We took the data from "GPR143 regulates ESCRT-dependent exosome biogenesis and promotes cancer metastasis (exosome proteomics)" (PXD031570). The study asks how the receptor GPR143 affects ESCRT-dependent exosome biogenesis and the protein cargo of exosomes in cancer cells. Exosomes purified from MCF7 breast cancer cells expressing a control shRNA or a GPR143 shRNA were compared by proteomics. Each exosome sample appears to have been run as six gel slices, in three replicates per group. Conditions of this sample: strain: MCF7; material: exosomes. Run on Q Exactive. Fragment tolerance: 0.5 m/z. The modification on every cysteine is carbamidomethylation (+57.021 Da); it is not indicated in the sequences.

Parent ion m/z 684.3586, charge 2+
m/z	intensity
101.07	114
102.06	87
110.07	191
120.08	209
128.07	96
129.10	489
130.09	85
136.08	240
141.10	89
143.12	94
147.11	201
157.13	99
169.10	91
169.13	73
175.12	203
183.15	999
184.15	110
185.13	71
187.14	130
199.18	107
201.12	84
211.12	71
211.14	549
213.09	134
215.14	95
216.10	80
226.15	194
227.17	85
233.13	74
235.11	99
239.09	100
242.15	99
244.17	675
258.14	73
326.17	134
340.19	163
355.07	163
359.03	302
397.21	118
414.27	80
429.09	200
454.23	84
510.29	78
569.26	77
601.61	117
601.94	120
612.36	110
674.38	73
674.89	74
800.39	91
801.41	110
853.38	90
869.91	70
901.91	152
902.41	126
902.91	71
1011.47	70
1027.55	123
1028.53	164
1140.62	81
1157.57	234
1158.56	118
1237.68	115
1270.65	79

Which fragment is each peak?
101.07 a1; 120.08 Imm-F; 129.10 y1-H2O; 147.11 y1; 226.15 y2-H2O; 242.15 b2; 244.17 y2; 326.17 b6-H3PO4++; 340.19 y3-H2O; 454.23 b4; 800.39 y6; 1027.55 y8; 1028.53 y9-H3PO4

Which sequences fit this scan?
* KLVLNT(ph)NFNPK - very strong, 98%

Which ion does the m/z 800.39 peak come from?
Peak m/z 800.39 -> y6: the last 6 residues (TNFNPK), charge 1+.